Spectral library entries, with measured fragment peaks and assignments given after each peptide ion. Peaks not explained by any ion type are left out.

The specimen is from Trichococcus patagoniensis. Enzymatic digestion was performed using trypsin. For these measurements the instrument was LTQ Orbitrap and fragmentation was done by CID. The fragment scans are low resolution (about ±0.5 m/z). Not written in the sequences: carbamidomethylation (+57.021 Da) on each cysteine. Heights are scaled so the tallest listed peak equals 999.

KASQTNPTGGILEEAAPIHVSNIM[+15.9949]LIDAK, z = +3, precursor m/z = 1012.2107
[630.3, 76] [b6+]
[784.8, 108] [b16++]
[869.5, 151] [y16++]
[958.3, 167] [b19++]
[991.0, 999] [y18++]
[1108.9, 128] [b22++]
[1165.0, 91] [b23++]
[1203.2, 323] [y23++]
[1238.7, 127] [b24++]
[1256.5, 118] [y11+]
[1310.9, 156] [y25++]
[1351.9, 269] [b26++]
[1409.0, 217] [b27++ or y27-H2O++]
[1418.0, 201] [y27++]
[1444.6, 168] [b28++ or y28-H2O++]
[1449.5, 82] [y13-NH3+]
[1568.5, 330] [b16+]
How sure: 0.99

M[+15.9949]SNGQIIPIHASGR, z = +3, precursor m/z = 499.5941
[175.1, 131] [y1+]
[232.2, 151] [y2+]
[349.3, 69] [b3+]
[482.4, 999] [y9++]
[546.3, 95] [y10++]
[574.7, 127] [y11++]
[633.5, 337] [b12++]
How sure: 0.95